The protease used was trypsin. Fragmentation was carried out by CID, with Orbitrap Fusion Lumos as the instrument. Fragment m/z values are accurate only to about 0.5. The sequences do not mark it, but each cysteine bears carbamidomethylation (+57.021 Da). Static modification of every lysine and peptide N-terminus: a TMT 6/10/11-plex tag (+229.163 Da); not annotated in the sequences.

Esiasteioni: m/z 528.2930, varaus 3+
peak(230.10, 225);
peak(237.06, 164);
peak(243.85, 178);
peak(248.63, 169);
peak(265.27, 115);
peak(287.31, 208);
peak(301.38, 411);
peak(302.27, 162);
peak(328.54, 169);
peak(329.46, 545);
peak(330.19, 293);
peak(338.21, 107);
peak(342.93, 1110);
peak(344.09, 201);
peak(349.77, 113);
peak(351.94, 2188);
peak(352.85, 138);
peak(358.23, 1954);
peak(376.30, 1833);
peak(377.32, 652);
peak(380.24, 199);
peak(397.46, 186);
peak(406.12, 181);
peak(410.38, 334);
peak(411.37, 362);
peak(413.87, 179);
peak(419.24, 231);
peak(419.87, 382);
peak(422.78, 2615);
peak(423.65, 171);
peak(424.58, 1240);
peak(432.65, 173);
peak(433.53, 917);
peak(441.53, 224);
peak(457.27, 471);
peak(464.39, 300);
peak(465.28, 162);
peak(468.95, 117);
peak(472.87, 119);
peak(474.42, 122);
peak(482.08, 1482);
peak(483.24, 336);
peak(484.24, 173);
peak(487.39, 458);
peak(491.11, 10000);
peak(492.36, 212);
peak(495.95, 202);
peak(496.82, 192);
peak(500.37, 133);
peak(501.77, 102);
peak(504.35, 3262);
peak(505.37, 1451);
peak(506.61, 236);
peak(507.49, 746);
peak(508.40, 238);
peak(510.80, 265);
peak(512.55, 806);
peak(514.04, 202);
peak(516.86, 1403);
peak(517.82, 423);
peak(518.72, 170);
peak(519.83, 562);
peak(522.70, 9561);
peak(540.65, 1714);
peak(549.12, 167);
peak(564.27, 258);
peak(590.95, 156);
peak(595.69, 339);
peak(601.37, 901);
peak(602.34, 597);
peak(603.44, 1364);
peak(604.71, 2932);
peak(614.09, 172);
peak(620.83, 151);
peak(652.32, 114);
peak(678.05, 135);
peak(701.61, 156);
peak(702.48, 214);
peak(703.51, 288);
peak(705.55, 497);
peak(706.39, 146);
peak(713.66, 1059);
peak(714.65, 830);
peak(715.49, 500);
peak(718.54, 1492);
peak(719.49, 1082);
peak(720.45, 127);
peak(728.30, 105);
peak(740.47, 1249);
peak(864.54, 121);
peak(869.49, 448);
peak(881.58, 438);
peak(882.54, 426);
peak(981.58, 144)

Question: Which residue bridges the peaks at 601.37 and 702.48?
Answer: The spacing comes out at 101.11. That corresponds to threonine (T), residue mass 101.05.

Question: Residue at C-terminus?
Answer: Residue: lysine (K).

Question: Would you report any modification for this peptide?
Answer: Nope.

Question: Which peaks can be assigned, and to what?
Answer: y1 (376.30) | y2 (504.35) | y3 (603.44) | y4 (718.54) | y5 (881.58) | b2 (464.39) | b3 (601.37) | b4 (702.48) | b4 2+ (351.94) | b5 2+ (433.53) | b6 2+ (491.11) | b7 2+ (540.65) | b8 2+ (604.71) | y1-H2O (358.23) | y2-NH3 (487.39) | b4-H2O 2+ (342.93) | precursor-H2O 3+ (522.70) | y1 isotope (377.32) | y2 isotope (505.37)

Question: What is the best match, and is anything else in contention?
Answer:
- SFHTYDVQK | 0.99

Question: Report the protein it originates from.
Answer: WD repeat-containing protein 36 (WDR36, Q8NI36), residues 49 to 57.

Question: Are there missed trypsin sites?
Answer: It has none.

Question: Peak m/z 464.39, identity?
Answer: The signal at m/z 464.39 is annotated b2: the first 2 residues (SF), charge 1+.